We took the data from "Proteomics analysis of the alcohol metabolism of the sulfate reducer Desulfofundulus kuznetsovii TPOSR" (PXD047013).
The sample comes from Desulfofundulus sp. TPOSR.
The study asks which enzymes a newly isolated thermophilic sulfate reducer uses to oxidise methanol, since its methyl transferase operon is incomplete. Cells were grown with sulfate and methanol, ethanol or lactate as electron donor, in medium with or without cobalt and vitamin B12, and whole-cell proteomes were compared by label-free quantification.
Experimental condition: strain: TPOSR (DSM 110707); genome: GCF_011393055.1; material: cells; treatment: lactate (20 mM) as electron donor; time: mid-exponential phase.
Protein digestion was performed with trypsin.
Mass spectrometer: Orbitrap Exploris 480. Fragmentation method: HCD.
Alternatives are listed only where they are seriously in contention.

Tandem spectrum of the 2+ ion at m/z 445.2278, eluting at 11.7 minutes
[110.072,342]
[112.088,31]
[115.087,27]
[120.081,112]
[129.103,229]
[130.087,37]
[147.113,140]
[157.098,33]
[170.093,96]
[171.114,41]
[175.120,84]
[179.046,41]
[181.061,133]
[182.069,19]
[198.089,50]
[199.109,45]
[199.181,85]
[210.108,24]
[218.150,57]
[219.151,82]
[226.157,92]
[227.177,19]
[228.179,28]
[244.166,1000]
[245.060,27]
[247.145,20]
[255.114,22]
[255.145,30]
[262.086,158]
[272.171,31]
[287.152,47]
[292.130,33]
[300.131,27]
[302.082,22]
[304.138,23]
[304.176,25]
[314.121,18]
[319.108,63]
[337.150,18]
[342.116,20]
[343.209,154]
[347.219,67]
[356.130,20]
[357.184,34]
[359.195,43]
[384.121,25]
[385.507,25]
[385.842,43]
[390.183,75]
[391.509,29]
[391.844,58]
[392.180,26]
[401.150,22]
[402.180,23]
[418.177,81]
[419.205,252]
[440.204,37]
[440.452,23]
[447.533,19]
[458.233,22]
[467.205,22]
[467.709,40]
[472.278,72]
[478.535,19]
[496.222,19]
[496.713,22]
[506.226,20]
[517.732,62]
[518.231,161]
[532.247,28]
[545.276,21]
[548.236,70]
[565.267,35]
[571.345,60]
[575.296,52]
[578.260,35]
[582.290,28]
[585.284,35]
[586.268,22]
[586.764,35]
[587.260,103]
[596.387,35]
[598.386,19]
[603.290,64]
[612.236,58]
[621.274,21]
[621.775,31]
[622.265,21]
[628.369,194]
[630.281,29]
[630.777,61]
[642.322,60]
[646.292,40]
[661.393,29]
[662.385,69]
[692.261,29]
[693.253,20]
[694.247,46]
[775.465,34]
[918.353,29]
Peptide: NM[Oxidation]GVLDPK (confidence 99%)
Chemical formula: C37H64N10O13S
Monoisotopic mass: 888.4375 Da
Mass error: +4.0 ppm
Share of listed intensity explained: 38%
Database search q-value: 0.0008
Source protein: Carbon monoxide dehydrogenase (SAMN02745219_00981, A0A1M6DNC7)
Marked peaks:
129.103  y1-H2O
130.087  y1-NH3
147.113  y1
198.089  b2-CH4SO
226.157  y2-H2O
244.166  y2
245.060  b2-NH3
262.086  b2
302.082  b3-NH3
319.108  b3
359.195  y3
390.183  a4
401.150  b4-NH3
418.177  b4
472.278  y4
571.345  y5
582.290  b6-CH4SO
628.369  y6
646.292  b6